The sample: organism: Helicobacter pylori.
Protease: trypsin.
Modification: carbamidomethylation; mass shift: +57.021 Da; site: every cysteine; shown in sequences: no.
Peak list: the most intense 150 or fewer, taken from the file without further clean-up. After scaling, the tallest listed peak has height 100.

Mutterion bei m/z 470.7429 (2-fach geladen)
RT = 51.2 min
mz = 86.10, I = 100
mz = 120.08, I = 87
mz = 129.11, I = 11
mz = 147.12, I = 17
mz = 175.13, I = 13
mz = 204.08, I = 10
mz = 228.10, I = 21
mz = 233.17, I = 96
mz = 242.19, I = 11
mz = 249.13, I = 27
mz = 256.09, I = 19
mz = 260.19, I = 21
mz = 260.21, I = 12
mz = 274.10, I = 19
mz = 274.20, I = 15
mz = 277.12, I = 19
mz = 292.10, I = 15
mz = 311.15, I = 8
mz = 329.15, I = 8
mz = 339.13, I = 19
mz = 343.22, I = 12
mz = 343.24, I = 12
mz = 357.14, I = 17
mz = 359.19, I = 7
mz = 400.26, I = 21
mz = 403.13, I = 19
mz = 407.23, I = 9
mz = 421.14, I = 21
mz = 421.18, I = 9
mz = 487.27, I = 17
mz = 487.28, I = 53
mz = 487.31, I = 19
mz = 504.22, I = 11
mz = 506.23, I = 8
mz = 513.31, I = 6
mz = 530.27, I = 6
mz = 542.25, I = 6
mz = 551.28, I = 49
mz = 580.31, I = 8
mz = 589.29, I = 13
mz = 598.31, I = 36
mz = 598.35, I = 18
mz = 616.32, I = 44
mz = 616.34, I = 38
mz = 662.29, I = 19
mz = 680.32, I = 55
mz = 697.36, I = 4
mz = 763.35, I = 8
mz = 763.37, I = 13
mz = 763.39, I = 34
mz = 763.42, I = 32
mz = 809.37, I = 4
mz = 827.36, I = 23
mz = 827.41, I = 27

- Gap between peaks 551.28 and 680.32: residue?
  A residue mass of 129.04, that of glutamate (E), matches the observed gap of 129.04.

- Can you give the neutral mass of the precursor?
  939.471 Da, i.e. (m/z − 1.00728) × 2.

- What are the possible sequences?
  IFESGM(ox)IK
P(correct): 99%

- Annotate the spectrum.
  a2: 233.17
y2: 260.19
int ESG: 274.10
y4-CH4SO: 400.26
y3: 407.23
int ESGM(ox): 421.14
y5-CH4SO: 487.28
y5: 551.28
y6-CH4SO: 616.32
y6: 680.32
y7-CH4SO: 763.39
y7-H2O: 809.37
y7: 827.41

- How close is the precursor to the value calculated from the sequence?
  That is an error of -2.5 ppm, since the calculated m/z is 470.7441.